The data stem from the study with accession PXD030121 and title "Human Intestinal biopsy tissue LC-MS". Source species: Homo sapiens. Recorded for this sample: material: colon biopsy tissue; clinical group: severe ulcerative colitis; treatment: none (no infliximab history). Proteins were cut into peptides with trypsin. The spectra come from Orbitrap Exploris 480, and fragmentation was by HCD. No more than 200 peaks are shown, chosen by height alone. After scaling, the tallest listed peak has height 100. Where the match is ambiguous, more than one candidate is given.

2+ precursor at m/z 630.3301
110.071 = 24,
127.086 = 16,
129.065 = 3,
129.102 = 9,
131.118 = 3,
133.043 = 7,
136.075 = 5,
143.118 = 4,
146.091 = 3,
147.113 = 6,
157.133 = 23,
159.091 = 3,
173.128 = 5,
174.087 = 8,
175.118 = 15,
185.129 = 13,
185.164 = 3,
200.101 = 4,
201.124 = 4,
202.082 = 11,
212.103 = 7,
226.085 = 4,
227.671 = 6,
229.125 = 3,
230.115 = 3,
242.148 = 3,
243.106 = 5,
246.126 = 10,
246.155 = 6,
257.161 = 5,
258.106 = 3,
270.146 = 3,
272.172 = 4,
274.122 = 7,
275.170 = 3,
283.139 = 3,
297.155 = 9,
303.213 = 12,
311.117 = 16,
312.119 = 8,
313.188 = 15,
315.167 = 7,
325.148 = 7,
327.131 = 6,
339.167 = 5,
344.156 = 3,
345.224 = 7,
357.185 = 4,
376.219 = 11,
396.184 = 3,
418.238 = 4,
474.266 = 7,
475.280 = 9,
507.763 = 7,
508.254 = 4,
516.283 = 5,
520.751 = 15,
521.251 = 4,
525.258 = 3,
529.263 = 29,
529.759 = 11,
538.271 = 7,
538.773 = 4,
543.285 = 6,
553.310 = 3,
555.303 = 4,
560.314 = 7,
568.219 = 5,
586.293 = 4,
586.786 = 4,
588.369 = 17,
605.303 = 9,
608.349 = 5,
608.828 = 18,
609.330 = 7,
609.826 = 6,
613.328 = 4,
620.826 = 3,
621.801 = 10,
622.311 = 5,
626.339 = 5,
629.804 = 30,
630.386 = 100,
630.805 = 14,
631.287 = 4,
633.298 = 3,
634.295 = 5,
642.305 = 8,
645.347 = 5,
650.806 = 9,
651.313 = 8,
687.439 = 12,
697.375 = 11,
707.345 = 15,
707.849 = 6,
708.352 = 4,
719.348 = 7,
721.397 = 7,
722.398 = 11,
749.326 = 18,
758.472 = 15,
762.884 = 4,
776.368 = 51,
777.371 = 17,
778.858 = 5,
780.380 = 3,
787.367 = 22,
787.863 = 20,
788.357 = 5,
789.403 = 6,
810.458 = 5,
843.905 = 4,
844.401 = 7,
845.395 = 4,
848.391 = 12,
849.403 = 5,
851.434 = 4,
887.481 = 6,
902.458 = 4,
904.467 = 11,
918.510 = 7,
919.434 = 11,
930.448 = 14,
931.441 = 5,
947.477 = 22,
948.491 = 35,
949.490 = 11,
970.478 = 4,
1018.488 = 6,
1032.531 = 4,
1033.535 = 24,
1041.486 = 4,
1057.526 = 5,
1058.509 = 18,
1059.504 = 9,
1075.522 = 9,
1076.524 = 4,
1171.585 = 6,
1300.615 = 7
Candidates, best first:
1. AIQK(carb)GNMEVAR [90%]
Formula: C51H90N18O17S
Calculated monoisotopic mass: 1258.6452 Da
Precursor error: +0.4 ppm
Matched intensity: 25%
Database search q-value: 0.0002
Source protein: Charged multivesicular body protein 1b (CHMP1B, Q7LBR1)
Location: 39-49
Taxon: Homo sapiens
Peak labels: 776.368 = y7, 529.263 = y9-H2O++, 157.133 = a2, 947.477 = y8, 1058.509 = y9-NH3, 777.371 = y7 13C, 175.118 = y1, 313.188 = b3, 930.448 = y8-NH3, 185.129 = b2, 1059.504 = y9-NH3 13C, 1075.522 = y9, 605.303 = y5, 474.266 = y4, 719.348 = y6, 507.763 = b9++, 538.271 = y9++, 345.224 = y3, 246.155 = y2, 1171.585 = y10-NH3, 543.285 = b10++, 1057.526 = y9-H2O, 1076.524 = y9 13C, 538.773 = y9++ 13C, 586.293 = y10-NH3++, 357.185 = internal-QK(carb)G, 229.125 = y2-NH3